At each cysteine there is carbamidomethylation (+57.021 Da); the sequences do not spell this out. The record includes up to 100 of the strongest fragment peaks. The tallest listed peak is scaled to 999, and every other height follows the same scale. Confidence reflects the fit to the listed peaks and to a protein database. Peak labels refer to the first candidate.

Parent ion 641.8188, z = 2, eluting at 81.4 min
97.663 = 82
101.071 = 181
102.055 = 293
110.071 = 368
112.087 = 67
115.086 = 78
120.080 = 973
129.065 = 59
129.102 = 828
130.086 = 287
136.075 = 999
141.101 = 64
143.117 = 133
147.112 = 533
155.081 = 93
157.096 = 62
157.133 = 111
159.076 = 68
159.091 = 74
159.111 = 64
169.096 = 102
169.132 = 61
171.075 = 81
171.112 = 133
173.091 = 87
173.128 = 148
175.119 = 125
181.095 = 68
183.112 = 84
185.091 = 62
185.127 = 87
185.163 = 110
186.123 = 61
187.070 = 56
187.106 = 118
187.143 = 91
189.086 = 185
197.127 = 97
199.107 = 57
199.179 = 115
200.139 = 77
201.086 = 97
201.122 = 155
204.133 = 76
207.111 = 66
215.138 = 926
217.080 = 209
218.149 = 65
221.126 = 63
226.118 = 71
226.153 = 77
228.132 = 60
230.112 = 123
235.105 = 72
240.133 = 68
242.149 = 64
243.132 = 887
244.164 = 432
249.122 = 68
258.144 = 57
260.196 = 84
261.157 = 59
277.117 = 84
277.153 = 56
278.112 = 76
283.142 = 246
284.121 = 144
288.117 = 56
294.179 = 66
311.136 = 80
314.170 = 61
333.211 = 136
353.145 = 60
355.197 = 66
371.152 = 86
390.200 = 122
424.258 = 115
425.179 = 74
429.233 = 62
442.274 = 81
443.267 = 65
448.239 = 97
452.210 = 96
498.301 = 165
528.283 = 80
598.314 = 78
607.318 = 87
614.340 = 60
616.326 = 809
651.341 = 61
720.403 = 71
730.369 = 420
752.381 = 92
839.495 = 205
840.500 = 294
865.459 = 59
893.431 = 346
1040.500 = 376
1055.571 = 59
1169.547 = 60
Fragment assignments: immonium E (102.055); immonium F (120.080); y1-H2O (129.102); y1-NH3 (130.086); immonium Y (136.075); int PA-CO (141.101); y1 (147.112); int AN(deam)-CO (159.076); int SV-CO (159.111); int PA (169.096); int AN(deam) (187.070); int SV (187.106); a2 (215.138); b2 (243.132); int EF-CO (249.122); int EF (277.117); int YN (278.112); int FY-CO (283.142); int PAN(deam) (284.121); int FY (311.136); y3 (333.211); int PAN(deam)S (371.152); b3 (390.200); int FYN (425.179); y4 (448.239); y6-H2O (598.314); y6 (616.326); y7 (730.369); y8 (893.431); y9 (1040.500); y10 (1169.547)
First choice: LEFYNPAN(deam)SVK - very high
Intensity explained: 58%
Bonds covered: 8 of 10
Measured neutral mass: 1281.623 Da

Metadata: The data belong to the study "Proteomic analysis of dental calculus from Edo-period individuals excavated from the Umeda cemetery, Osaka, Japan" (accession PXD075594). Palaeoproteomic analysis of dental calculus from premodern commoners buried in an urban cemetery, used to identify dietary proteins and assess the accessibility of food items. Calculus from each individual was extracted separately, and EDTA and pellet fractions were analysed by LC-MS/MS alongside bone collagen stable isotope analysis. Experimental condition: organism: Homo sapiens; material: dental calculus (archaeological). The digesting enzyme was trypsin. Tandem mass spectra were obtained on Q Exactive Plus by means of HCD fragmentation.